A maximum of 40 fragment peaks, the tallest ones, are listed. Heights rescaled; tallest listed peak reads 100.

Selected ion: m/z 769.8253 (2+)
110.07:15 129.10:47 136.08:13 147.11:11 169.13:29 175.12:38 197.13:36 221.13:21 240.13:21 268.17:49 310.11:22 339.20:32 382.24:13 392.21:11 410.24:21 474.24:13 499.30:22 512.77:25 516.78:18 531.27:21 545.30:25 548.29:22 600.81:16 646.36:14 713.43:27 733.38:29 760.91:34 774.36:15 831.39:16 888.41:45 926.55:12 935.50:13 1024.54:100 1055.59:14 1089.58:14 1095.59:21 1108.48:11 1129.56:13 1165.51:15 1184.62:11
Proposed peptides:
  GGDGSGGYGGGWGGGGGAR - 0.90
Theoretical neutral mass: 1537.6294 Da
Mass error: +4.3 ppm
Intensity explained: 20%
Cleavages seen: 8 of 18
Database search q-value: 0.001
Source protein: Uncharacterized protein (LOC100837495, I1HWJ1)
Order taken from the database: G1-S5, G7-Y8, G11-W12, G14-A18
Peak identities: {"175.12": "y(1)", "474.24": "y(6)", "531.27": "y(7)", "774.36": "y(9)", "831.39": "y(10)", "888.41": "y(11)", "1108.48": "y(13)", "1165.51": "y(14)", "136.08": "immonium Y"}

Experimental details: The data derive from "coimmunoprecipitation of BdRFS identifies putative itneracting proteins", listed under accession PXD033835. The sample originates from Brachypodium distachyon. Sample conditions: material: leaf; health: healthy; extract: co-immunoprecipitation eluate, in-gel trypsin digest. For digestion, trypsin was used. Recorded with HCD fragmentation (instrument: Q Exactive HF).